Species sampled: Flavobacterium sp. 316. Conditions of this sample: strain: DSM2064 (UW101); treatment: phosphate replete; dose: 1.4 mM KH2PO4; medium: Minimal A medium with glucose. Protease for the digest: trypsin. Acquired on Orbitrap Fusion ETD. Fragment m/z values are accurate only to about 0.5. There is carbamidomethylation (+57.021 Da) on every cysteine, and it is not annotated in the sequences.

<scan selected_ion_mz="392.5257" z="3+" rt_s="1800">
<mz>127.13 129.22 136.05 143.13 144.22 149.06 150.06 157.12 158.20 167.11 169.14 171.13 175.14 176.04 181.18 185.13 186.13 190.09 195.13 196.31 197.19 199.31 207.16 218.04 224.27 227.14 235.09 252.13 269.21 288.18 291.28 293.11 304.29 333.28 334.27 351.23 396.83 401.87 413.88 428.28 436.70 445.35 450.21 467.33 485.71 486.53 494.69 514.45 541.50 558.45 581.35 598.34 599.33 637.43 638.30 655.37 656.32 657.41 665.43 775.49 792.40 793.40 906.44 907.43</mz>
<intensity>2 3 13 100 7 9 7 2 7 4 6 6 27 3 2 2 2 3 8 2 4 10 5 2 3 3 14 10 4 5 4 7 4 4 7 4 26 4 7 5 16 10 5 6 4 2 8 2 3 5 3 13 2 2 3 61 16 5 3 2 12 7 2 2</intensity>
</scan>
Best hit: GIVNHGMYER
ID confidence: 0.99
Modifications: none
Molecular formula: C50H78N16O15S
Monoisotopic mass: 1174.5553 Da
Intensity explained: 61%
Cleavages seen: 8 of 9
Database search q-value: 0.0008
Peaks accounted for: 136.05 imm Y | 143.13 a2+ | 157.12 y1-H2O+ | 171.13 b2+ | 175.14 y1+ | 252.13 b3-H2O+ or b5-H2O++ | 304.29 y2+ | 396.83 y6++ | 436.70 b8++ | 450.21 y3-NH3+ | 467.33 y3+ | 598.34 y4+ | 599.33 y4+ isotope | 655.37 y5+ | 656.32 y5+ isotope | 792.40 y6+ | 793.40 y6+ isotope | 906.44 y7+